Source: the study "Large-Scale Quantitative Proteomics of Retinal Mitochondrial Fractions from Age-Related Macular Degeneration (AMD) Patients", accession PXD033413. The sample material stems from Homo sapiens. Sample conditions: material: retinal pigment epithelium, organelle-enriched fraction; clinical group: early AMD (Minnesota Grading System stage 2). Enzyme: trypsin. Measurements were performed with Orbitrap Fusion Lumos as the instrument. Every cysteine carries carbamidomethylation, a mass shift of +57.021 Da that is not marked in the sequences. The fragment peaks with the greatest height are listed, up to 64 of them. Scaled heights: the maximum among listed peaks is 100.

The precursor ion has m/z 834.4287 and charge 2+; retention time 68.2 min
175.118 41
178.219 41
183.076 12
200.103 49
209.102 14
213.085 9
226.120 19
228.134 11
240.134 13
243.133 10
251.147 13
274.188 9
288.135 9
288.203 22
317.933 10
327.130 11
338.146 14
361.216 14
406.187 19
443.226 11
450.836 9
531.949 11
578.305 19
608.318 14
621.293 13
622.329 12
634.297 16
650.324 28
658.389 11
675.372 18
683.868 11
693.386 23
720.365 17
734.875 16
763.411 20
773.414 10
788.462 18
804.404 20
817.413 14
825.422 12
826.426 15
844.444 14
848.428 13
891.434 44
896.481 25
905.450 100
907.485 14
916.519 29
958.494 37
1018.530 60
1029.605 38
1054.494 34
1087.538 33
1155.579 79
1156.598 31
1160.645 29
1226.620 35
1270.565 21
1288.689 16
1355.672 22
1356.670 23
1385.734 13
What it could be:
1. AQLEAHLGQVMESVR (prob. 99%)
Modifications: none | Molecular formula: C70H118N22O23S | Calculated mass: 1666.8461 Da | Mass error: -1.9 ppm | Matched intensity: 46% | From protein: Golgin subfamily A member 2 (GOLGA2, Q08379) | Precursor neutral mass: 1666.843 Da | Order taken from the database: A1-Q2, M11-E12
Explained peaks:
175.118 → y1
183.076 → b2-NH3
200.103 → b2
209.102 → internal-AH
228.134 → internal-QV
243.133 → internal-LE
274.188 → y2
338.146 → internal-EAH
361.216 → y3
578.305 → y10++
621.293 → y5
622.329 → a6
650.324 → b6
720.365 → y6
734.875 → y13++
763.411 → b7
825.422 → prec-H2O++
848.428 → y7
905.450 → y8
1018.530 → y9
1155.579 → y10
1226.620 → y11
1355.672 → y12
1356.670 → y12 13C
Likely also present: GVNEDTYSGILDCAR (2+, m/z 835.38): y3 406.187, y5 634.297, y7 804.404, y8 891.434, y9 1054.494, y11 1270.565